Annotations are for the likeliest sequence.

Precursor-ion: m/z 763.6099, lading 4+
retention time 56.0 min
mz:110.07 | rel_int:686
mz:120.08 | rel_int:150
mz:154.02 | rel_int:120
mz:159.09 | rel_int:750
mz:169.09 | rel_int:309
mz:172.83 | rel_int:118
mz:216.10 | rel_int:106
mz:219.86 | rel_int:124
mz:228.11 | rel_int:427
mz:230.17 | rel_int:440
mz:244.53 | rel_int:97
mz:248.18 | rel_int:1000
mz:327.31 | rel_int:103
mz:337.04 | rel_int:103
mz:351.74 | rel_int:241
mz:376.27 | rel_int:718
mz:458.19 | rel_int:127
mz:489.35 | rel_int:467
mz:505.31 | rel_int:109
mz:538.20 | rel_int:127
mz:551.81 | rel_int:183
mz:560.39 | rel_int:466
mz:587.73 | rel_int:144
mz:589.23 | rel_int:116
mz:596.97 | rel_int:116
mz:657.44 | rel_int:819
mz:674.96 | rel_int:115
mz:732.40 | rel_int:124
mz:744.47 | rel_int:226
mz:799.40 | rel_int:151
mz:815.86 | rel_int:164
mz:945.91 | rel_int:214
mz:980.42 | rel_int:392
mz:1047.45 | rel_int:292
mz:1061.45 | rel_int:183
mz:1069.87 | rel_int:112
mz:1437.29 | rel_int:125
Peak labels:
  110.07 H immonium
  159.09 W immonium
  169.09 int. PA
  230.17 intact tag
  376.27 y1
  458.19 b6 2+
  489.35 y2
  538.20 b7 2+
  560.39 y3
  587.73 b8 2+
  657.44 y4
  744.47 y5
  815.86 b12 2+
  1061.45 b16 2+
Interpretation: [TMT6plex]-HGSC[Carbamidomethyl]EDC[Carbamidomethyl]VLAR[Deamidated]DPYC[Carbamidomethyl]AWSPAIK[TMT6plex]
How sure: 30%
Other contenders: another sequence or form (prob. 70%)
Measured neutral mass: 3050.410 Da

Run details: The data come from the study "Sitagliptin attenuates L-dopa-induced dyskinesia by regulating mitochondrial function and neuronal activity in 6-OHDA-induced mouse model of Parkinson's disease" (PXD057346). Species sampled: Mus musculus. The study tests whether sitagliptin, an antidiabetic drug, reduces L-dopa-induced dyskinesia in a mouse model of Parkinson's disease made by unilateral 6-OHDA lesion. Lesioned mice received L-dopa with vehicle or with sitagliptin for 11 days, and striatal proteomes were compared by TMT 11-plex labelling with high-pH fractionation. Recorded for this sample: run type: fraction series; material: striatum; mixed conditions: vehicle + L-dopa and sitagliptin + L-dopa; fraction: fraction 03. Protease for the digest: trypsin. The mass spectrometer used was Orbitrap Exploris 240, with HCD as the fragmentation method.